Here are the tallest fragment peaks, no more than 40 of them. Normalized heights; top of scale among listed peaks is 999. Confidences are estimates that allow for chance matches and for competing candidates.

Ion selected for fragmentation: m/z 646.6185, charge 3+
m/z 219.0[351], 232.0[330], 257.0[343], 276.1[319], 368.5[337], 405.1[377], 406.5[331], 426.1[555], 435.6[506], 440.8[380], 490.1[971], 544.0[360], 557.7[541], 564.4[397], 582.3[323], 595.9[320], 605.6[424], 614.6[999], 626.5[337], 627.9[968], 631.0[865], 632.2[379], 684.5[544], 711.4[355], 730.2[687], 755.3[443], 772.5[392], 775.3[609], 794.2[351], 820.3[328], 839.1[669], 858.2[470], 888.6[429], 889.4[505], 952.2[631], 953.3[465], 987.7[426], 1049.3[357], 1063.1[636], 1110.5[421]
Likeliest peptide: AM[Oxidation]ADPEVQQIM[Oxidation]SDPAM[Oxidation]R - near certain
Elemental formula: C77H128N22O30S3; Explained intensity: 30%; Measured neutral mass: 1936.834 Da
Annotated peaks:
| m/z | ion |
|---|---|
| 490.1 | y4 |
| 839.1 | y7 |
| 952.2 | y8 |
| 219.0 | b2 |
| 405.1 | b4 |
| 631.0 | b6 |
| 730.2 | b7 |
| 858.2 | b8 |
| 632.2 | b6 13C |
| 953.3 | y8 13C |

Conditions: The study's record names Rattus norvegicus and Mus musculus. Expect fragment mass errors of up to 0.5 m/z.